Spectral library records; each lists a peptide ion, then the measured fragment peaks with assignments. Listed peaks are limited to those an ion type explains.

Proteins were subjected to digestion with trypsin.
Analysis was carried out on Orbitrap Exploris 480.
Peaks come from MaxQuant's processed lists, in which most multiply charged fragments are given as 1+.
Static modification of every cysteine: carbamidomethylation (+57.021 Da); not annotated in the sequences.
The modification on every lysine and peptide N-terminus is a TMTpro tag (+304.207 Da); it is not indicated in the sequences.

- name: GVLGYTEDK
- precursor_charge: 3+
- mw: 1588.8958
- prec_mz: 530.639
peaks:
136.075		999 <immonium Y>,
193.097		86 <internal GY-CO>,
203.102		152 <internal TE-CO>,
213.086		39 <internal TE-H2O>,
221.091		26 <internal GY>,
226.163		23 <y1^2>,
231.097		76 <internal TE>,
305.214		120 <intact tag>,
362.236		232 <b1>,
433.308		162 <a2>,
451.319		436 <y1>,
461.303		584 <b2>,
546.392		25 <a3>,
566.345		538 <y2>,
574.388		331 <b3>,
631.408		990 <b4>,
677.376		65 <y3-H2O>,
695.388		216 <y3>,
766.477		125 <a5>,
794.470		163 <b5>,
796.433		64 <y4>,
877.508		39 <b6-H2O>
Confidence: very strong

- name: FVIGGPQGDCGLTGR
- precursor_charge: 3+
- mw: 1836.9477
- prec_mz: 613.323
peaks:
120.080		66 <immonium F>,
155.081		109 <internal GP>,
158.092		60 <y1-NH3>,
175.118		90 <y1>,
198.123		60 <internal PQ-CO>,
226.118		243 <internal PQ>,
232.140		63 <y2>,
301.114		18 <internal QGD>,
305.214		124 <intact tag>,
316.160		51 <y3-NH3>,
333.187		127 <y3>,
398.166		25 <internal PQGD>,
424.287		151 <a1>,
446.271		23 <y4>,
452.282		764 <b1>,
503.292		184 <y5>,
523.355		95 <a2>,
551.350		999 <b2>,
636.441		26 <a3>,
646.300		25 <y6-NH3>,
663.322		491 <y6>,
664.434		304 <b3>,
721.453		232 <b4>,
778.349		59 <y7>,
778.475		556 <b5>,
835.370		797 <y8>,
946.405		121 <y9-NH3>,
963.428		101 <y9>,
1043.453		125 <y10-NH3>,
1060.478		58 <y10>
Confidence: very strong